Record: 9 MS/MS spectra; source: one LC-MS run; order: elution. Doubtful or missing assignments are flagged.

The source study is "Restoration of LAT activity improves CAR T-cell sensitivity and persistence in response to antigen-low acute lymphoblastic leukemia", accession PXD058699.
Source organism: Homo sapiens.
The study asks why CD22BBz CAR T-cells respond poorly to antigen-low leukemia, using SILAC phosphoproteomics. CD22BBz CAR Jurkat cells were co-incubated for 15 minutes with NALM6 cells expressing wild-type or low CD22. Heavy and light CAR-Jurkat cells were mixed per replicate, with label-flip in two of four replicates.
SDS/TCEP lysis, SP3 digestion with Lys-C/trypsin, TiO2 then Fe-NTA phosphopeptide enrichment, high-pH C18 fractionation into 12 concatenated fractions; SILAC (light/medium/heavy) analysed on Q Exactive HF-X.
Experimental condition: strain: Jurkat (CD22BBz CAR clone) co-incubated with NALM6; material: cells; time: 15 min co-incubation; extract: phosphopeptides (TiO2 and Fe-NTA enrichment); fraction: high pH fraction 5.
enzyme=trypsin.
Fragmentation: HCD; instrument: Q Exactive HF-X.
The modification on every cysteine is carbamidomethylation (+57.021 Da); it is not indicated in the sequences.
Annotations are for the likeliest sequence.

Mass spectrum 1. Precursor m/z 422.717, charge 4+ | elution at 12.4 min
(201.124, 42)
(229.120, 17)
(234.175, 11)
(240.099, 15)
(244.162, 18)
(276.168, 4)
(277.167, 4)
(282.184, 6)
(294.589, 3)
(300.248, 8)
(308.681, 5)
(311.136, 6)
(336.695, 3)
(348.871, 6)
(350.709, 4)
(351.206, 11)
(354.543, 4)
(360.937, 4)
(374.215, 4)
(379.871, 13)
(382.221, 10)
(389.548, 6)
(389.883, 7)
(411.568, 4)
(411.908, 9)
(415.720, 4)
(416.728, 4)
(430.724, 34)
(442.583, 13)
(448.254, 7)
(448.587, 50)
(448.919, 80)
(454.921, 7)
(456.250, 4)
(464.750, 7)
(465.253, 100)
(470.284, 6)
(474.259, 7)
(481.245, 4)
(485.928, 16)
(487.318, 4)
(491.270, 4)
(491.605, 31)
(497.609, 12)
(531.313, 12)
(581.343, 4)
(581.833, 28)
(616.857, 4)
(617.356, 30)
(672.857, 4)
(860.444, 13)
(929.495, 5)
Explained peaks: 201.12 a(2); 229.12 b(2); 244.16 y(4) 2+; 308.68 y(5) 2+; 382.22 y(6) 2+; 416.73 y(7)-H3PO4 2+; 465.25 y(8)-H3PO4 2+; 487.32 y(4); 531.31 y(9)-H3PO4 2+; 581.83 y(10)-H3PO4 2+; 617.36 y(11)-H3PO4 2+; 929.50 y(8)-H3PO4
Peptide matches:
* VEQATK[Label:2H(4)]PS[Phospho]FESGR[Label:13C(6)]R[Label:13C(6)] 0.99
Bonds covered: 4 of 13
Measured neutral mass: 1686.839 Da

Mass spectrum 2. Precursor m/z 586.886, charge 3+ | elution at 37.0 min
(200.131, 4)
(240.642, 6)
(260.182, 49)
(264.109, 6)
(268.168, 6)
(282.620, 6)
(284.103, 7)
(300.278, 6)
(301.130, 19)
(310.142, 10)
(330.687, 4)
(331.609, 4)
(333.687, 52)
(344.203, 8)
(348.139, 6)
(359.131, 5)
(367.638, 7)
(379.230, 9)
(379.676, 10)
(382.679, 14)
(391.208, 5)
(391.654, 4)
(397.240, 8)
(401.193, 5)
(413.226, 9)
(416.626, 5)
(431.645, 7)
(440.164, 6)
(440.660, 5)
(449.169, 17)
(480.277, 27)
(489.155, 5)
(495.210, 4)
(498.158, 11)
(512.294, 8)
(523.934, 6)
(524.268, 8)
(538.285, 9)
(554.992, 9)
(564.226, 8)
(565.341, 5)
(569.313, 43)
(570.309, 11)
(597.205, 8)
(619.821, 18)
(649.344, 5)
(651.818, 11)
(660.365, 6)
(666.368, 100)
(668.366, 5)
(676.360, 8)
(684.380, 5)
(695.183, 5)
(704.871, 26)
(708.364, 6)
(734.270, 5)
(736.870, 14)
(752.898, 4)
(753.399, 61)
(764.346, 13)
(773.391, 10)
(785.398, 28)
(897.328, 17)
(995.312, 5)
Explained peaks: 282.62 b(5)-H3PO4 2+; 301.13 b(2); 331.61 b(5) 2+; 333.69 y(6)-H3PO4 2+; 344.20 y(2); 348.14 b(6)-H3PO4 2+; 382.68 y(6) 2+; 391.65 b(7)-H3PO4 2+; 413.23 y(3)-H3PO4; 431.65 b(7)-H2O 2+; 449.17 b(8)-H3PO4 2+; 489.16 b(8)-H2O 2+; 495.21 b(4); 498.16 b(8) 2+; 512.29 y(4)-H3PO4; 569.31 y(5)-H3PO4; 666.37 y(6)-H3PO4; 764.35 y(6); 897.33 b(8)-H3PO4; 995.31 b(8)
Peptide matches:
* YHGHS[Phospho]MSDPGVS[Phospho]YR[Label:13C(6)] 0.98
Bonds covered: 5 of 13
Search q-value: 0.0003
Measured neutral mass: 1757.636 Da

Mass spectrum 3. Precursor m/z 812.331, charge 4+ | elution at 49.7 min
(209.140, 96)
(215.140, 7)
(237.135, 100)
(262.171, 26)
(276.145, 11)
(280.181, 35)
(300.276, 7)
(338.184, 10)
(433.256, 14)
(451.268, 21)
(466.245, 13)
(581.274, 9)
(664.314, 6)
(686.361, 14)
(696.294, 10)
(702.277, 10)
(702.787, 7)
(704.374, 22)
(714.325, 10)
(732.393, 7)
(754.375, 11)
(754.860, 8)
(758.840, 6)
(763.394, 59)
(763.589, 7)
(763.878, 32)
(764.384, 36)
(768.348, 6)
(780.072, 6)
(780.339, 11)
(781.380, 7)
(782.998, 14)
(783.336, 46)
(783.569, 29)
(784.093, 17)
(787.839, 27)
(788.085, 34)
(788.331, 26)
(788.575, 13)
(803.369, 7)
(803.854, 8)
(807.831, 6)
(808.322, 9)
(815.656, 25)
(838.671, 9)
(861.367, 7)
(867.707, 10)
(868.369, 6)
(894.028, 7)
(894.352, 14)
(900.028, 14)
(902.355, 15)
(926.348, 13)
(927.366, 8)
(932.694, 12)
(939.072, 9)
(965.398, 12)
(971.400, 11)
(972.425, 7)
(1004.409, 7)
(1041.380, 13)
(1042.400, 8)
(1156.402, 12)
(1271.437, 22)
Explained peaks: 209.14 a(2); 215.14 internal TL; 237.14 b(2); 262.17 y(2)-H2O; 280.18 y(2); 338.18 b(3); 433.26 b(4)-H2O; 451.27 b(4); 466.25 y(4); 581.27 y(5); 696.29 y(6); 702.28 y(12) 2+; 704.37 b(7)-H3PO4; 787.84 parent-H3PO4 4+; 788.09 parent-H3PO4 4+ iso1; 788.33 parent-H3PO4 4+ iso2; 788.58 parent-H3PO4 4+ iso3; 807.83 parent-H2O 4+; 815.66 y(21) 3+; 902.36 y(16) 2+; 926.35 y(8); 932.69 y(24) 3+; 1041.38 y(9); 1156.40 y(10); 1271.44 y(11)
Peptide matches:
* HVTLPSS[Phospho]PR[Label:13C(6)]SNT[Phospho]PMGDK[Label:2H(4)]DDDDDDDADEK[Label:2H(4)] 0.60
* HVTLPSS[Phospho]PR[Label:13C(6)]S[Phospho]NTPMGDK[Label:2H(4)]DDDDDDDADEK[Label:2H(4)] 0.15
* HVTLPS[Phospho]SPR[Label:13C(6)]SNT[Phospho]PMGDK[Label:2H(4)]DDDDDDDADEK[Label:2H(4)] 0.10
* HVTLPSSPR[Label:13C(6)]S[Phospho]NT[Phospho]PMGDK[Label:2H(4)]DDDDDDDADEK[Label:2H(4)] 0.05
Measured neutral mass: 3245.295 Da

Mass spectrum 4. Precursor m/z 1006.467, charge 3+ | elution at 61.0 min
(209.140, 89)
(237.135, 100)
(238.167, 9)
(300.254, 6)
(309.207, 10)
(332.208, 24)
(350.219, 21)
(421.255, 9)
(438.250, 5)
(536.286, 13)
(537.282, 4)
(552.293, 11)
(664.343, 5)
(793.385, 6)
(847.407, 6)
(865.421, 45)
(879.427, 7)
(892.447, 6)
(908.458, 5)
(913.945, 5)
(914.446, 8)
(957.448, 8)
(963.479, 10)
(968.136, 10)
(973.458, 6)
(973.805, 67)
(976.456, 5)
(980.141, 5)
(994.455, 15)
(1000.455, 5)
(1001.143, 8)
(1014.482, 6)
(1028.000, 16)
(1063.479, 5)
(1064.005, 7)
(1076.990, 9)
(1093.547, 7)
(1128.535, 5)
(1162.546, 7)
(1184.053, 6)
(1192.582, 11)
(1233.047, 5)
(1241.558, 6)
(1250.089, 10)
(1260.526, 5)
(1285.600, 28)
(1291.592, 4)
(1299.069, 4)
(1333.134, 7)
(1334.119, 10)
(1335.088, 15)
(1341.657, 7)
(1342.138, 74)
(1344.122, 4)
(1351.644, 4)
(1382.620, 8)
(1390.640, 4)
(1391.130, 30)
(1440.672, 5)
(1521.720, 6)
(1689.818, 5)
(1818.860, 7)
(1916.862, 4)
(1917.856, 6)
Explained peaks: 209.14 a(2); 237.14 b(2); 238.17 y(2); 309.21 y(3); 332.21 b(3)-H2O; 350.22 b(3); 421.26 b(4); 438.25 y(4); 536.29 b(5); 552.29 y(5); 664.34 b(6); 793.39 b(7); 847.41 y(8)-H2O; 865.42 y(8); 879.43 b(15) 2+; 892.45 b(8); 913.95 b(16)-H3PO4 2+; 914.45 b(16)-H3PO4 2+ iso1; 963.48 b(17)-H3PO4 2+; 973.81 parent-H3PO4 3+; 976.46 y(9)-H2O; 994.46 y(9); 1000.46 parent-H2O 3+; 1014.48 y(18)-H3PO4 2+; 1028.00 b(18)-H3PO4 2+; 1063.48 y(18) 2+; 1076.99 b(18) 2+; 1128.54 y(20)-H3PO4 2+; 1162.55 y(11)-H3PO4; 1192.58 y(21)-H3PO4 2+; 1233.05 y(21)-NH3 2+; 1241.56 y(21) 2+; 1250.09 y(22)-H3PO4 2+; 1260.53 y(11); 1285.60 y(23)-H3PO4 2+; 1291.59 y(12)-H3PO4; 1299.07 y(22) 2+; 1342.14 y(24)-H3PO4 2+; 1382.62 y(24)-NH3 2+; 1391.13 y(24) 2+; 1440.67 y(25) 2+
Peptide matches:
* HVIADQEVMETNR[Label:13C(6)]VES[Phospho]VEPSENEASK[Label:2H(4)] 0.98
Bonds covered: 15 of 25
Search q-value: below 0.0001
Measured neutral mass: 3016.379 Da

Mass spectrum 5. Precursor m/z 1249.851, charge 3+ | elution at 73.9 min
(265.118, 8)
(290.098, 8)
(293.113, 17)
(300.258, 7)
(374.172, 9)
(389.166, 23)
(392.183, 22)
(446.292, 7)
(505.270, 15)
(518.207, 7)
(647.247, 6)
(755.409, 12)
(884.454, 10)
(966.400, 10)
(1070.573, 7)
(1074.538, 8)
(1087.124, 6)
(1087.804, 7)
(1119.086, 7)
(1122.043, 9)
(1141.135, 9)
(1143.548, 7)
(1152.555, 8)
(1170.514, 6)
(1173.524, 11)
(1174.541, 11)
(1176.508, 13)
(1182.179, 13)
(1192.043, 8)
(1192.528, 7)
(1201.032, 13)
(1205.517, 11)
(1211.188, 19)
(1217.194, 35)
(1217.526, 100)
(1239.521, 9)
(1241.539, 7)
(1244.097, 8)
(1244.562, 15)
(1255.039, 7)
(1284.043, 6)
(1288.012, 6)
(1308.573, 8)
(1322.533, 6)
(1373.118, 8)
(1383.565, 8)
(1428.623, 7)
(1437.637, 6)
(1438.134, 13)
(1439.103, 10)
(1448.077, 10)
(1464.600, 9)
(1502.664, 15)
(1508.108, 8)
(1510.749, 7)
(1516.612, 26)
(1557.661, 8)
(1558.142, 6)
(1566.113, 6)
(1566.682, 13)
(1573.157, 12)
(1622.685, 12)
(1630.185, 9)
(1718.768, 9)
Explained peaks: 265.12 a(2); 290.10 y(3)-H3PO4; 293.11 b(2); 374.17 b(3)-H2O; 389.17 y(4)-H3PO4; 392.18 b(3); 505.27 b(4); 518.21 y(5)-H3PO4; 647.25 y(6)-H3PO4; 755.41 b(6); 884.45 b(7); 966.40 y(16)-H3PO4 2+; 1122.04 b(19) 2+; 1173.52 b(10); 1217.19 parent-H3PO4 3+; 1217.53 parent-H3PO4 3+ iso1; 1288.01 y(21) 2+; 1308.57 b(22) 2+; 1373.12 b(23) 2+; 1383.57 y(24)-H3PO4 2+; 1428.62 b(24)-H2O 2+; 1437.64 b(24) 2+; 1438.13 b(24) 2+ iso1; 1448.08 y(25)-H3PO4 2+; 1516.61 y(26)-H3PO4 2+; 1557.66 b(26)-H2O 2+; 1558.14 b(26)-NH3 2+; 1566.68 b(26) 2+; 1573.16 y(27)-H3PO4 2+; 1622.69 b(27)-NH3 2+; 1718.77 b(15)
Peptide matches:
* EYVLLHESSDTSEIDR[Label:13C(6)]K[Label:2H(4)]DDEDEEEEEEVS[Phospho]DS 0.80
* EYVLLHESSDTSEIDR[Label:13C(6)]K[Label:2H(4)]DDEDEEEEEEVSDS[Phospho] 0.20
Measured neutral mass: 3746.531 Da

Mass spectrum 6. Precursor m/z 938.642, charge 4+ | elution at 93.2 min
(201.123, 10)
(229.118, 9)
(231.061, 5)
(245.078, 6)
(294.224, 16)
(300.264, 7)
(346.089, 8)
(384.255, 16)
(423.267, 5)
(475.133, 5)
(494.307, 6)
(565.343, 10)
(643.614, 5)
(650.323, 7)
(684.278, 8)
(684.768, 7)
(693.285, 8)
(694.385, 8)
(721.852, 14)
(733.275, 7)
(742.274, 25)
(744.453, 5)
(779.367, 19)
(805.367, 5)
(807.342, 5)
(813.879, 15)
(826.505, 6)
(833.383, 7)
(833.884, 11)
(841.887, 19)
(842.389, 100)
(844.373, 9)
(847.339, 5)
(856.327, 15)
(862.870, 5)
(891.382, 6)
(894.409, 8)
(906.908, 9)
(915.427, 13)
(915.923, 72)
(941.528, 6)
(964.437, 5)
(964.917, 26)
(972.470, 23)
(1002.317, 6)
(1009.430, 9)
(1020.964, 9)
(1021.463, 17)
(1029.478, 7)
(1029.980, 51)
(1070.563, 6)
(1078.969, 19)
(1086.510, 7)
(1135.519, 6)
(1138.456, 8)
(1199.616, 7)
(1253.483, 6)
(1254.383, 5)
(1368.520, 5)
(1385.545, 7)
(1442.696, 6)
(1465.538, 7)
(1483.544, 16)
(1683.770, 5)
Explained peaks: 294.22 y(2); 346.09 internal DDD; 384.26 b(4)-H3PO4; 475.13 internal DDED; 650.32 b(6); 684.77 b(12) 2+; 693.29 b(13)-H3PO4 2+; 733.28 b(13)-H2O 2+; 742.27 b(13) 2+; 779.37 b(7); 807.34 b(15)-H3PO4 2+; 841.89 y(15)-H3PO4 2+; 847.34 b(15)-H2O 2+; 856.33 b(15) 2+; 915.43 y(16)-H3PO4 2+; 964.44 y(16) 2+; 1009.43 b(9); 1020.96 y(17) 2+; 1021.46 y(17) 2+ iso1; 1029.48 y(18)-H3PO4 2+; 1138.46 b(10); 1253.48 b(11); 1368.52 b(12); 1385.55 b(13)-H3PO4; 1465.54 b(13)-H2O; 1483.54 b(13)
Peptide matches:
* K[Label:2H(4)]PAT[Phospho]PAEDDEDDDIDLFGS[Phospho]DNEEEDK[Label:2H(4)]EAAQLR[Label:13C(6)] 0.85
* something else 0.15
Bonds covered: 10 of 31
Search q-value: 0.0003
Measured neutral mass: 3750.539 Da

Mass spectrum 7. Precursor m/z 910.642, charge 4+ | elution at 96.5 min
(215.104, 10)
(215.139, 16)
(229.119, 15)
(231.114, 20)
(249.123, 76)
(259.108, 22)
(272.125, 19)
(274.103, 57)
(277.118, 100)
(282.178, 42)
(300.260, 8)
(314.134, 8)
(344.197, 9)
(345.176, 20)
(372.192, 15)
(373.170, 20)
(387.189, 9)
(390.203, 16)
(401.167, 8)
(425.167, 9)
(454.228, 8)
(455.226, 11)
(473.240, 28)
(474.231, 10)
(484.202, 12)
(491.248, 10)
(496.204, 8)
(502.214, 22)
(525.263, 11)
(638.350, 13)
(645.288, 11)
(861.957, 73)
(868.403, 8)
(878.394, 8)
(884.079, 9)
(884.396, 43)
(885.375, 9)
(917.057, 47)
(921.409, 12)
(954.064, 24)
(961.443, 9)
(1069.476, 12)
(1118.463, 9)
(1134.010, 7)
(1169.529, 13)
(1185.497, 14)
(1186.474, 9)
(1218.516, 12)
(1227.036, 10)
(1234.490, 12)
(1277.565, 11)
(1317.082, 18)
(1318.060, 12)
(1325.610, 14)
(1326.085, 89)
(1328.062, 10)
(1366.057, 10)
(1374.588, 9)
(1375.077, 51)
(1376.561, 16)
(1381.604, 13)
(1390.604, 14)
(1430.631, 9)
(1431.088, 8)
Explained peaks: 215.10 internal DV; 215.14 internal IT; 229.12 internal VE; 249.12 a(2); 259.11 b(2)-H2O; 272.13 internal GDV; 274.10 internal TGD; 277.12 b(2); 282.18 y(2); 314.13 internal PTD; 372.19 b(3)-H2O; 373.17 internal TGDV; 387.19 internal ITGD; 390.20 b(3); 401.17 internal GDVE; 454.23 y(4); 473.24 b(4)-H2O; 491.25 b(4); 525.26 y(5); 638.35 y(6); 645.29 b(6)-H2O; 868.40 y(15)-H3PO4 2+; 917.06 y(23) 3+; 961.44 y(16)-H3PO4 2+; 1069.48 y(18)-H3PO4 2+; 1118.46 y(18) 2+; 1134.01 y(19)-H3PO4 2+; 1169.53 y(20)-H3PO4 2+; 1218.52 y(20) 2+; 1227.04 y(21)-H3PO4 2+; 1277.57 y(22)-H3PO4 2+; 1326.09 y(23)-H3PO4 2+; 1366.06 y(23)-H2O 2+; 1375.08 y(23) 2+; 1390.60 y(24)-H3PO4 2+; 1431.09 y(24)-NH3 2+
Peptide matches:
* EFITGDVEPTDAESEWHS[Phospho]ENEEEEK[Label:2H(4)]LAGDMK[Label:2H(4)] 0.90
* EFITGDVEPTDAES[Phospho]EWHSENEEEEK[Label:2H(4)]LAGDMK[Label:2H(4)] 0.05
Bonds covered: 10 of 30
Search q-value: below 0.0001
Measured neutral mass: 3638.539 Da

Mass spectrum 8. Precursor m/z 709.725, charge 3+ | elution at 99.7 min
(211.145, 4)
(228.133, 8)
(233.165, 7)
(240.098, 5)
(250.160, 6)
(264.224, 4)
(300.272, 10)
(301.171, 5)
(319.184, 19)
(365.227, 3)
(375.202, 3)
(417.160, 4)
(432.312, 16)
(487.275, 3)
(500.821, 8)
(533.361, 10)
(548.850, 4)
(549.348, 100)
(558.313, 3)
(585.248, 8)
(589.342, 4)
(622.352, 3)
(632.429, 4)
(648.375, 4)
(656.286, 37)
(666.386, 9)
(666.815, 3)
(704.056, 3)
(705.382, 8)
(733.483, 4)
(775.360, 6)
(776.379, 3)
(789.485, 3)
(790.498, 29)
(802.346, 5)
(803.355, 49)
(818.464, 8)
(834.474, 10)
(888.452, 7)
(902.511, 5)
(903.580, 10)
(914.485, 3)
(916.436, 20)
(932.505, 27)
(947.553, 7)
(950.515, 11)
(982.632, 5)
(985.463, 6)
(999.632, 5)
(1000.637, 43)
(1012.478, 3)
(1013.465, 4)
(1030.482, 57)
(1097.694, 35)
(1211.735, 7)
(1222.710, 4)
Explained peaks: 211.15 internal PI; 228.13 internal IN; 250.16 b(2); 264.22 y(2); 319.18 b(3)-H3PO4; 375.20 internal FIN; 417.16 b(3); 432.31 y(4); 487.28 b(5)-H3PO4; 500.82 y(10) 2+; 533.36 y(5); 549.35 y(11) 2+; 558.31 b(6)-H3PO4; 585.25 b(5); 632.43 y(6); 656.29 b(6); 704.06 parent-NH3 3+; 705.38 b(7)-H3PO4; 733.48 y(7); 775.36 a(7); 790.50 y(8); 803.36 b(7); 818.46 b(8)-H3PO4; 888.45 b(17)-NH3 2+; 903.58 y(9); 916.44 b(8); 932.51 b(9)-H3PO4; 982.63 y(10)-H2O; 1000.64 y(10); 1012.48 b(9)-H2O; 1013.47 b(9)-NH3; 1030.48 b(9); 1097.69 y(11); 1211.74 y(12)
Peptide matches:
* R[Label:13C(6)]SS[Phospho]PAAFINPPIGTVTPALK[Label:2H(4)] 0.90
* R[Label:13C(6)]S[Phospho]SPAAFINPPIGTVTPALK[Label:2H(4)] 0.05
Bonds covered: 15 of 19
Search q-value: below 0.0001
Measured neutral mass: 2126.153 Da

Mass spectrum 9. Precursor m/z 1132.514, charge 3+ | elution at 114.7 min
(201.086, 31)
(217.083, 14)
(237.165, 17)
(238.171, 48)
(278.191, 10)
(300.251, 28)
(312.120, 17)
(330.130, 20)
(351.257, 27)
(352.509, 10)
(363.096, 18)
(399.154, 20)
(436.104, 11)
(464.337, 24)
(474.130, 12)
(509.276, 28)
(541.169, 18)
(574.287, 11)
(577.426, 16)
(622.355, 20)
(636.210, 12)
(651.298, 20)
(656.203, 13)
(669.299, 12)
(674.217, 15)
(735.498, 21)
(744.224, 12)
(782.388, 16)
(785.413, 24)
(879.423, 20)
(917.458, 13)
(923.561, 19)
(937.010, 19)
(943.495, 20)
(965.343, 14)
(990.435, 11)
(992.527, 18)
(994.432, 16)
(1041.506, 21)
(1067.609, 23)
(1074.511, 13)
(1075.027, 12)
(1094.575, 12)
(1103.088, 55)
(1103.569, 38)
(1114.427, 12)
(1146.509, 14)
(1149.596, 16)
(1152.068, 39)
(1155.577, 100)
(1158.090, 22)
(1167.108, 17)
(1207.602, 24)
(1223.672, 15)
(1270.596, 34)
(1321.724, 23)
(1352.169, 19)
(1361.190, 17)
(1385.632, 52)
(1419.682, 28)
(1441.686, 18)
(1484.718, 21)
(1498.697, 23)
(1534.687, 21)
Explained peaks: 201.09 b(2); 217.08 internal ES; 238.17 y(2); 312.12 b(3)-H2O; 330.13 b(3); 351.26 y(3); 363.10 internal SCD; 399.15 b(4)-H2O; 464.34 y(4); 577.43 y(5); 674.22 b(6)-H2O; 735.50 y(7); 923.56 y(9); 937.01 y(20)-H3PO4 2+; 965.34 b(8); 1041.51 y(21)-NH3 2+; 1067.61 y(11); 1103.09 y(23)-H3PO4 2+; 1152.07 y(23) 2+; 1167.11 y(24)-H3PO4 2+; 1207.60 y(24)-NH3 2+; 1223.67 y(25)-H3PO4 2+; 1321.72 y(15)-H3PO4; 1361.19 y(27)-H3PO4 2+; 1419.68 y(15); 1484.72 y(29)-H3PO4 2+
Peptide matches:
* EAESCDCLQGFQLTHSLGGGT[Phospho]GSGMGTLLISK[Label:2H(4)] 0.75
* EAESCDCLQGFQLTHSLGGGTGS[Phospho]GMGTLLISK[Label:2H(4)] 0.05
* EAESCDCLQGFQLTHSLGGGT[Phospho]GSGMGTLLLSK[Label:2H(4)] 0.05
* something else 0.15
Measured neutral mass: 3394.520 Da